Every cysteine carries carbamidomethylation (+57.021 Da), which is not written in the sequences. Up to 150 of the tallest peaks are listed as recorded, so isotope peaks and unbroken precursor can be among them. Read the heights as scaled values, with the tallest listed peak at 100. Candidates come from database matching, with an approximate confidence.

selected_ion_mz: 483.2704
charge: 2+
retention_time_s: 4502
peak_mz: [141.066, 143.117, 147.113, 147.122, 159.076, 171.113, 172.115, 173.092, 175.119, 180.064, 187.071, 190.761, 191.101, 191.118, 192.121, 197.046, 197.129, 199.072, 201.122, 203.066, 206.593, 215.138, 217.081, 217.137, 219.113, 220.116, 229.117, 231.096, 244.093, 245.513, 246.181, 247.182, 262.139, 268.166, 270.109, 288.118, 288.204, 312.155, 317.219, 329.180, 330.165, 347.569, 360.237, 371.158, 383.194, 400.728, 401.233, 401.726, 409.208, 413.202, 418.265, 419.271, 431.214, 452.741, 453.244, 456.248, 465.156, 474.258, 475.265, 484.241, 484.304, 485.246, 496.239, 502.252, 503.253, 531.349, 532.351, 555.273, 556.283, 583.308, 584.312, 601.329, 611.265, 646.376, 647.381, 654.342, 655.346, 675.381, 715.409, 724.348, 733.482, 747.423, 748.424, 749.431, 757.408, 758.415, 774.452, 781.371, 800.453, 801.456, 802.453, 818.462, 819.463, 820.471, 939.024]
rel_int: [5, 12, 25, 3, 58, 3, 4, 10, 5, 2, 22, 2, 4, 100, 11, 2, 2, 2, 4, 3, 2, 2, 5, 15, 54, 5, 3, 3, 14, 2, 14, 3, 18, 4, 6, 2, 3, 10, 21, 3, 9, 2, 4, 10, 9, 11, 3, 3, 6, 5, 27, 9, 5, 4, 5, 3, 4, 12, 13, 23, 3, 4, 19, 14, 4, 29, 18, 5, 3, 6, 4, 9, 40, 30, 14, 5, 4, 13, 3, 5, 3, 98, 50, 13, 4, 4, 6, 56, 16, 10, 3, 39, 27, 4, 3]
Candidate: FATDITAVK, confident
Modifications: none | Chemical formula: C44H72N10O14 | Calculated mass: 964.5229 Da | Cleavages seen: 8 of 8 | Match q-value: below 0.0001 | Source protein: Methyl-accepting chemotaxis protein (mcpA, Q6MJE7) | Species: Bdellovibrio bacteriovorus | Measured neutral mass: 964.526 Da | Residues whose order the peaks leave open: none
Peak identities:
143.117,int AV-CO
147.113,y_1+
171.113,int AV
173.092,int AT
191.118,a_2+
192.121,a_2+ isotope
197.129,int IT-H2O
199.072,int TD-H2O
201.122,y_4-NH3++
215.138,int IT
217.081,int TD
219.113,b_2+
220.116,b_2+ isotope
229.117,int DI
246.181,y_2+
247.182,y_2+ isotope
270.109,int ATD-H2O
288.118,int ATD
312.155,int TDI-H2O
317.219,y_3+
330.165,int TDI
400.728,y_8-H2O++
401.233,y_8-H2O++ isotope
418.265,y_4+
419.271,y_4+ isotope
431.214,int TDIT
474.258,p-H2O++
531.349,y_5+
532.351,y_5+ isotope
646.376,y_6+
647.381,y_6+ isotope
747.423,y_7+
748.424,y_7+ isotope
749.431,y_7+ 2nd isotope
800.453,y_8-H2O+
801.456,y_8-H2O+ isotope
802.453,y_8-H2O+ 2nd isotope
818.462,y_8+
819.463,y_8+ isotope
820.471,y_8+ 2nd isotope
Apparently also in the isolation window: DAGIDSFDK (2+), giving b_2+ 187.071, b_3+ 244.093, y_2+ 262.139, y_3+ 409.208, y_4+ 496.239, y_5+ 611.265, y_6+ 724.348, y_7+ 781.371

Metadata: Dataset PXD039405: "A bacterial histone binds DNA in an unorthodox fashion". Cleaved with trypsin. For these spectra the fragmentation method was HCD.